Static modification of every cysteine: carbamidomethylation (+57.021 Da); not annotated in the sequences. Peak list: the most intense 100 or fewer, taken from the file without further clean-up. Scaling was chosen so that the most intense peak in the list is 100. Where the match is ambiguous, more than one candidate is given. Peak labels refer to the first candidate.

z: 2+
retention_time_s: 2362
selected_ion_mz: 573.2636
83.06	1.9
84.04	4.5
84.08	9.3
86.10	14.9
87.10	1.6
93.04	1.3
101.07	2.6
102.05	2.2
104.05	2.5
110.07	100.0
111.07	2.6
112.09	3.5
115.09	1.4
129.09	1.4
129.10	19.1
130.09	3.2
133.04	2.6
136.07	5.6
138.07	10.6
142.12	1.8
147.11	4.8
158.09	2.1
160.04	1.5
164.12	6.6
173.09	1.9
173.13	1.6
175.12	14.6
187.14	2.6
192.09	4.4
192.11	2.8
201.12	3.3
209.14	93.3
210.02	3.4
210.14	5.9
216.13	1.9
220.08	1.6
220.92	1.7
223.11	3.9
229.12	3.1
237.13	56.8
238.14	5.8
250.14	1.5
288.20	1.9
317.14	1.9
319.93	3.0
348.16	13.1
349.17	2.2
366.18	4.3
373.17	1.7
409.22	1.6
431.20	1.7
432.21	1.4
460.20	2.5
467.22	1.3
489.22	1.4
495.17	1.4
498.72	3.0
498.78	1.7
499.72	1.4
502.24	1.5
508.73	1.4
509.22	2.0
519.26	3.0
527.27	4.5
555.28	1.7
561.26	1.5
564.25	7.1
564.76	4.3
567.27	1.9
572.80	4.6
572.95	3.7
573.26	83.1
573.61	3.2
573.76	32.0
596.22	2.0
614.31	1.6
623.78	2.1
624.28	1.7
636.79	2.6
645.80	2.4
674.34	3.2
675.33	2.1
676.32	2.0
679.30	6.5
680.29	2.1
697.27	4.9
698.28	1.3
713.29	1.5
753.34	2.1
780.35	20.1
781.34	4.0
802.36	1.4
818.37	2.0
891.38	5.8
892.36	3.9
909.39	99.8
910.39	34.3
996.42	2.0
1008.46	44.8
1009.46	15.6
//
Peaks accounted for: 84.04 (imm. E-H2O), 86.10 (imm. L/I), 87.10 (imm. L/I+i), 102.05 (imm. E), 110.07 (imm. H), 111.07 (imm. H+i), 112.09 (imm. R-NH3), 133.04 (imm. C(cam)), 158.09 (y1-NH3), 175.12 (y1), 201.12 (VE-CO internal), 209.14 (a2), 210.14 (a2+i), 229.12 (VE internal), 237.13 (b2), 238.14 (b2+i), 288.20 (y2), 348.16 (b3-H2O), 349.17 (b3-H2O+i), 366.18 (b3), 431.20 (y3-NH3), 467.22 (b4), 502.24 (y4-NH3), 519.26 (y4), 573.26 (precursor(2+)), 573.76 (precursor(2+)+i), 679.30 (y5), 780.35 (y6), 891.38 (y7-H2O), 892.36 (y7-NH3), 909.39 (y7), 910.39 (y7+i), 1008.46 (y8), 1009.46 (y8+i)
Leading candidate: HVETCACLR
Conf.: 0.99
Modified residues: only the fixed ones
Monoisotopic mass: 1144.5117 Da
Explained intensity: 78%
Cleavages seen: 7 of 8
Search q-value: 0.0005
Source protein: Clustered mitochondria protein homolog (CLUH, O75153)
Precursor neutral mass: 1144.513 Da
Cleavage: one end was not made by the enzyme
Residues whose order the peaks leave open: A6-C7

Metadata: Species listed for the study: Homo sapiens and Mus musculus. Protease used: trypsin. What were the spectra measured on? Q Exactive.